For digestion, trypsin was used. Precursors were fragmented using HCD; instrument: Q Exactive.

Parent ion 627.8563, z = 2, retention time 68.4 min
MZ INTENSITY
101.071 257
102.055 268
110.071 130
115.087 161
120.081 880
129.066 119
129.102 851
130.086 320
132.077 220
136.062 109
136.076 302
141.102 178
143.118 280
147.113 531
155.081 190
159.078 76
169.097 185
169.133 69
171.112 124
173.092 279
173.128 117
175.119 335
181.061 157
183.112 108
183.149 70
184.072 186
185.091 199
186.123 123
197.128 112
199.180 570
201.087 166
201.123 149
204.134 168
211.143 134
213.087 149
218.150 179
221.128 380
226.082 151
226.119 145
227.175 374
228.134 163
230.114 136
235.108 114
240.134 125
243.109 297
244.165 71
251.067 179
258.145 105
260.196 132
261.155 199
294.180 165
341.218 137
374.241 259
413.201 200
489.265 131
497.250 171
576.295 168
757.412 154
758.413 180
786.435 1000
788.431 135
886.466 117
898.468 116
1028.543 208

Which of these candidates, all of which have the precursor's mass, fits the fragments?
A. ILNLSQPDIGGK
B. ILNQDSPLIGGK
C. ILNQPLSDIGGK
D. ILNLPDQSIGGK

C, sequence ILNQPLSDIGGK. Matched b and y ions stand at 8 for A, 8 for B, 10 for C and 7 for D.

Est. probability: 99%
Ions assigned:
* 101.071 = Q immonium
* 129.102 = y1-H2O
* 130.086 = y1-NH3
* 147.113 = y1
* 186.123 = y2-H2O
* 199.180 = a2
* 204.134 = y2
* 227.175 = b2
* 228.134 = internal-IGG
* 261.155 = y3
* 341.218 = b3
* 374.241 = y4
* 413.201 = internal-PLSD
* 489.265 = y5
* 576.295 = y6
* 786.435 = y8
* 1028.543 = y10